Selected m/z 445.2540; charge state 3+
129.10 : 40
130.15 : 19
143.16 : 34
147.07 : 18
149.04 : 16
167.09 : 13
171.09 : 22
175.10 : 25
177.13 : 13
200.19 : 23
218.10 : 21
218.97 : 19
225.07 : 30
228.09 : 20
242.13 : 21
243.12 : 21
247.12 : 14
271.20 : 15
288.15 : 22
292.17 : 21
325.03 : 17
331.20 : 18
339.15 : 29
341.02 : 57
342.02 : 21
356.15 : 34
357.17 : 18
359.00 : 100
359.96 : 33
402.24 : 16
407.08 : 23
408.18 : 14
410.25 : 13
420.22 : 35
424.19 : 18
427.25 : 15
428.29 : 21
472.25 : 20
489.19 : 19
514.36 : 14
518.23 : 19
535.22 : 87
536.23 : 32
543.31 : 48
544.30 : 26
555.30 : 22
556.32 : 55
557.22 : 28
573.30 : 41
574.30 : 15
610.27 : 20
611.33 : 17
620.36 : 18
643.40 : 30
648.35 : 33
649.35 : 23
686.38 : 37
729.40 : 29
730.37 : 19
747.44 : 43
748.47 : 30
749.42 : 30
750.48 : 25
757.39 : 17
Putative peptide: KYQDILQNLAK
ID confidence: firm
PTMs: none; Molecular formula: C60H100N16O18; Mass error: +0.0 ppm; Explained intensity: 25%; Backbone bonds with an ion: 8 of 10; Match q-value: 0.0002; Protein: Peptidase M48, Ste24p (Tery_1907, Q114B2); Residues: 266-276; Taxon: Trichodesmium erythraeum; Observed mass: 1332.740 Da; Residues the ladder does not order: K1-Y2, Q7-N8
Peak annotations:
129.10 : 40 y1-18
130.15 : 19 ?
143.16 : 34 ?
147.07 : 18 y1
149.04 : 16 ?
167.09 : 13 ?
171.09 : 22 ?
175.10 : 25 ?
177.13 : 13 ?
200.19 : 23 ?
218.10 : 21 y2
218.97 : 19 ?
225.07 : 30 ?
228.09 : 20 ?
242.13 : 21 ?
243.12 : 21 ?
247.12 : 14 ?
271.20 : 15 ?
288.15 : 22 ?
292.17 : 21 b2
325.03 : 17 ?
331.20 : 18 y3
339.15 : 29 ?
341.02 : 57 ?
342.02 : 21 ?
356.15 : 34 ?
357.17 : 18 ?
359.00 : 100 ?
359.96 : 33 ?
402.24 : 16 ?
407.08 : 23 ?
408.18 : 14 ?
410.25 : 13 ?
420.22 : 35 b3
424.19 : 18 ?
427.25 : 15 y4-18
428.29 : 21 ?
472.25 : 20 ?
489.19 : 19 ?
514.36 : 14 ?
518.23 : 19 b4-17
535.22 : 87 b4
536.23 : 32 b4 13C
543.31 : 48 ?
544.30 : 26 ?
555.30 : 22 ?
556.32 : 55 ?
557.22 : 28 ?
573.30 : 41 y5
574.30 : 15 y5 13C
610.27 : 20 ?
611.33 : 17 ?
620.36 : 18 ?
643.40 : 30 ?
648.35 : 33 b5
649.35 : 23 ?
686.38 : 37 y6
729.40 : 29 ?
730.37 : 19 ?
747.44 : 43 ?
748.47 : 30 ?
749.42 : 30 ?
750.48 : 25 ?
757.39 : 17 ?

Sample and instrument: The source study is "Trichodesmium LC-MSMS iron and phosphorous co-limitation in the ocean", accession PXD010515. Sample source (organism): Trichodesmium erythraeum IMS101. Experimental condition: strain: IMS101. Protease for the digest: trypsin. These spectra were measured on Orbitrap Fusion. Fragment m/z values are accurate only to about 0.5.